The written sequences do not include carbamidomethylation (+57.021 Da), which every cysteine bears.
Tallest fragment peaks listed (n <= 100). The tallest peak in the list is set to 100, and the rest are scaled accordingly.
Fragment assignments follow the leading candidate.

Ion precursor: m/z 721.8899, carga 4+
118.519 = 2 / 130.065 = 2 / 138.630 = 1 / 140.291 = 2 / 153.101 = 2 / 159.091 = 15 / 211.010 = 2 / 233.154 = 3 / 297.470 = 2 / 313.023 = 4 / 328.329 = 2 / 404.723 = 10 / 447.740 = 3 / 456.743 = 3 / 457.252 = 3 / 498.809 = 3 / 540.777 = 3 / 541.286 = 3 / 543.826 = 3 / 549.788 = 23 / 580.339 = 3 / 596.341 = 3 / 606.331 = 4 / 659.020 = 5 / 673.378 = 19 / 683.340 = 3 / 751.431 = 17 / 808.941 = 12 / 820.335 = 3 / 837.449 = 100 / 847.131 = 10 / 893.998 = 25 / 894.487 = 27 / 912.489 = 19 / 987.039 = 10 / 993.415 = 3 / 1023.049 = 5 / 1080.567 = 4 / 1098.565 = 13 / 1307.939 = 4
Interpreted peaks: 580.34 y10(2+) | 673.38 y11(2+) | 751.43 y13(2+) | 808.94 y14(2+) | 837.45 y15(2+) | 894.00 y16(2+) | 596.34 y16(3+) | 987.04 y17(2+) | 912.49 b8 | 456.74 b8(2+) | 1098.57 b9 | 549.79 b9(2+) | 606.33 b10(2+) | 894.49 b8-18 | 447.74 b8-18(2+) | 1080.57 b9-18 | 540.78 b9-18(2+) | 541.29 b9-17(2+) | 683.34 b12-18(2+) | 159.09 imm. W
Top candidate: ESQVRQLAWIGDGVWVSIRLDSTLR
Confidence: 90%
Modifications: none
Formula: C128H206N38O38
Calculated mass: 2883.5355 Da
Error: -1.7 ppm
Share of listed intensity explained: 82%
Backbone bonds with an ion: 7 of 24
Organism: Homo sapiens
Neutral mass: 2883.530 Da
Residues whose order the peaks leave open: E1-A8, G13-V14, V16-R25

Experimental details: In terms of species, the sample is from Homo sapiens. Cleaved with trypsin. Fragmentation method: HCD.